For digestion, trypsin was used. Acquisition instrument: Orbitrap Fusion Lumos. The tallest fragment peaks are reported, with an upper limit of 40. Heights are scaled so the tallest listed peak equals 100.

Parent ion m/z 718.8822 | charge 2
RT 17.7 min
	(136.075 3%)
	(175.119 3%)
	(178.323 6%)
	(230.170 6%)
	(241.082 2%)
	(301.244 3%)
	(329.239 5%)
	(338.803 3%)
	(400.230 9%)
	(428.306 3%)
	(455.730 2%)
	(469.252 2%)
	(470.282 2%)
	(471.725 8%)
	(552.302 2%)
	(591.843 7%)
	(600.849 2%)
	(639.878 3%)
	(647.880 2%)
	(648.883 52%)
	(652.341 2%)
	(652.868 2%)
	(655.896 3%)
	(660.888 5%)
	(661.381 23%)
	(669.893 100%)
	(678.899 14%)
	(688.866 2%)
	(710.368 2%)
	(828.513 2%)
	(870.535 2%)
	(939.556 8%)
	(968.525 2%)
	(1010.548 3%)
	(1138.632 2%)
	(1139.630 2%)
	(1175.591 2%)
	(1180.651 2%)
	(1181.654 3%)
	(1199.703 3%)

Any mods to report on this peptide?
Yes. Mods: a TMT 6/10/11-plex tag on the N-terminus and phosphorylation on S7.

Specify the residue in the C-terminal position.
R, arginine.

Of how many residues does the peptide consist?
Peptide length = 11 residues.

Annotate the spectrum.
175.119 y1 | 400.230 y4 | 329.239 b1 | 428.306 b2 | 870.535 b6 | 469.252 y5-H3PO4 | 1010.548 y10-H3PO4 | 939.556 b7-H3PO4 | 470.282 b7-H3PO4++ | 301.244 a1 | 669.893 p-H3PO4++ | 710.368 p-NH3++ | 230.170 tag ion

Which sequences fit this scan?
(tmt)-VVTNARS(ph)PGAR
Assignment confidence: very high, 99%

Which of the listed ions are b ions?
b1, b2 and b6.

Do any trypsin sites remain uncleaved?
1 (after R6).

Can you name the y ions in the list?
y1 and y4.

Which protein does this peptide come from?
Scaffold attachment factor B1 (Safb, D3YXK2), residues 459 to 469 (not unique: other genes encoding it, 2).